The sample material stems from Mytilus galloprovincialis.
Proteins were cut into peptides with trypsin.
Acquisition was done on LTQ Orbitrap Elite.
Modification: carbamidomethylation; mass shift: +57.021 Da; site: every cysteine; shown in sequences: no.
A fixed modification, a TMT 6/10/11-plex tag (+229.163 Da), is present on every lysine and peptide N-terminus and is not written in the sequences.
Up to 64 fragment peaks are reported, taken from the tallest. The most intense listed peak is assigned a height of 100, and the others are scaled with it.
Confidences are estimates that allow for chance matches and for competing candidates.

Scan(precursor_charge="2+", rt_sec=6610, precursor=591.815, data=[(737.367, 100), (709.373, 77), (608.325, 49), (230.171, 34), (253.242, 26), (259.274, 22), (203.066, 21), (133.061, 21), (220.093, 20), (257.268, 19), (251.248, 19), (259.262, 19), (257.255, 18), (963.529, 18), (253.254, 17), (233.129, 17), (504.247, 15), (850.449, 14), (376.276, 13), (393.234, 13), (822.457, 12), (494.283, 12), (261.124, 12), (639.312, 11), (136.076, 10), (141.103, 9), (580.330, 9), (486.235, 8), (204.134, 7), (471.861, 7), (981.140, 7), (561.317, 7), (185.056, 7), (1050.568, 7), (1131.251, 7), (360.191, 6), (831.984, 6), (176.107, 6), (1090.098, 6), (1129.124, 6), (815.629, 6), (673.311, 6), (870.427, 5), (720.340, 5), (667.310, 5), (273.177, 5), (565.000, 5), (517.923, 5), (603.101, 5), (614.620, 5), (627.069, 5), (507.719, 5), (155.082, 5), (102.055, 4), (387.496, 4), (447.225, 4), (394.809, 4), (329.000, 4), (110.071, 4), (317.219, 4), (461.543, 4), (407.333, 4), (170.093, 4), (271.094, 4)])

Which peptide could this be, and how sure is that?
YTNELISN
Match probability: 99%

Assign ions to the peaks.
imm E 102.06; y1 133.06; imm Y 136.08; y2-NH3 203.07; y2 220.09; tag ion 230.17; b1 393.23; b2 494.28; a3 580.33; b3 608.33; a4 709.37; b4-NH3 720.34; b4 737.37; a5 822.46; b5 850.45; b6 963.53; b7 1050.57